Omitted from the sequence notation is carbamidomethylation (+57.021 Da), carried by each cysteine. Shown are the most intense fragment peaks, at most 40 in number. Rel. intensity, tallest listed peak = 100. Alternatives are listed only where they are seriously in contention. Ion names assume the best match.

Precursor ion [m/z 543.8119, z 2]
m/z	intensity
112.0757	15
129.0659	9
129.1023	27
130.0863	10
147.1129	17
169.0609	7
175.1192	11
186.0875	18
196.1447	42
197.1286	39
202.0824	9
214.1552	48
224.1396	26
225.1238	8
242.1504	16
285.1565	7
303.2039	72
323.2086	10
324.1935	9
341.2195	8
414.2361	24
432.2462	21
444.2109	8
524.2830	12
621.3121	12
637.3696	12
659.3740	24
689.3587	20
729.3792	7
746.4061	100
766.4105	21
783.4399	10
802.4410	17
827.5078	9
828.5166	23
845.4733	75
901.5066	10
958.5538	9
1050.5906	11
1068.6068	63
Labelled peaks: {"147.1129": "y1 +K", "303.2039": "y2 +K(fo)", "432.2462": "y3 +E", "659.3740": "y5 +NL", "746.4061": "y6 +S", "845.4733": "y7 +V", "958.5538": "y8 +L", "242.1504": "b2 +QL", "341.2195": "b3 +V", "129.1023": "y1-H2O", "130.0863": "y1-NH3", "414.2361": "y3-H2O", "729.3792": "y6-NH3", "224.1396": "b2-H2O", "225.1238": "b2-NH3", "323.2086": "b3-H2O", "324.1935": "b3-NH3", "524.2830": "b5-H2O", "637.3696": "b6-H2O", "766.4105": "b7-H2O", "214.1552": "a2", "202.0824": "int SN", "444.2109": "int SNLE"}
Suggested sequence: QLVSNLEK(fo)K
Reliability: weak
Competing matches: QIVSNLEK(fo)K (weak)
Neutral mass: 1085.609 Da

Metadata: Organisms in this study: Homo sapiens and Mus musculus. The study identifies proteins interacting with WSB2 in mouse testes and in a human spermatogonia cell line. Lysates were immunoprecipitated with an anti-WSB2 antibody or control IgG and the co-precipitated proteins identified by label-free LC-MS/MS. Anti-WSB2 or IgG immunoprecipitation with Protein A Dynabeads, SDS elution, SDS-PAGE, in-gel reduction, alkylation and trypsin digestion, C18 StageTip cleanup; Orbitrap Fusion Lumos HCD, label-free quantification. Sample conditions: material: testis lysate; treatment: anti-WSB2 pull-down. The digest was prepared with trypsin. Source instrument: Orbitrap Fusion Lumos. Charge deconvolution was applied to those fragments whose charge was readable.